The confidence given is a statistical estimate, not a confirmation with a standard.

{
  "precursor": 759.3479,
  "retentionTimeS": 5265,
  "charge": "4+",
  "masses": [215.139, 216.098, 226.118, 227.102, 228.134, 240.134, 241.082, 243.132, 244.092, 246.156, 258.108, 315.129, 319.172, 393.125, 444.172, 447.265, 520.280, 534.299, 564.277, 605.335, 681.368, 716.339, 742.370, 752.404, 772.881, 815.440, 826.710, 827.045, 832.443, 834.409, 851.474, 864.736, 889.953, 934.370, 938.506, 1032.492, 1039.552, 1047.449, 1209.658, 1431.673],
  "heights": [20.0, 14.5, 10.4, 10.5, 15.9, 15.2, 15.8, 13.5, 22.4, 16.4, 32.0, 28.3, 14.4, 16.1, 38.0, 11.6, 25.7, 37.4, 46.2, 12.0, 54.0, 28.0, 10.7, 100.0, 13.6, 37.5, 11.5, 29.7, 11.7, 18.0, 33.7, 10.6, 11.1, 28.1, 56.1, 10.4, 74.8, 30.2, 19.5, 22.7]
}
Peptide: ADQEIGM(+15.99)YSHDNIIC(+119.00)GITSVAFSKSGR (confidence 90%)
PTMs: oxidation on M7 and cysteinylation on C15 | Mass error: -0.2 ppm | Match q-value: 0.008 | Source protein: Guanine nucleotide-binding protein subunit beta (Q6TQF6) | Position in protein: 258-284 | Precursor neutral mass: 3033.362 Da | Order taken from the database: A1-Q3, G6-I13, G16-I17, S25-R27
Peak identities: 215.139 IT internal, 216.098 DQ-CO internal, 228.134 NI internal, 243.132 EI internal, 244.092 DQ internal, 258.108 QE internal, 315.129 b3, 319.172 y3, 393.125 IC(+119.00)G internal, 444.172 b4, 447.265 y4, 520.280 y10^2, 534.299 y5, 605.335 y12^2, 681.368 y6, 716.339 y13^2, 752.404 y7, 772.881 y14^2, 826.710 y22^3, 827.045 y22^3 iso1, 851.474 y8, 938.506 y9, 1039.552 y10, 1209.658 y12, 1431.673 y13

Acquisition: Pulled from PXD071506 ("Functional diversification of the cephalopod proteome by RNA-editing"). Species listed for the study: Homo sapiens and Doryteuthis pealeii. Multi-protease digestion for abundance proteomics, phosphopeptide enrichment, and solvent-shift protein stability assays; LC-MS/MS on an Orbitrap Exploris 480. Protease used: trypsin. How were the spectra acquired? On Orbitrap Exploris 480, using HCD.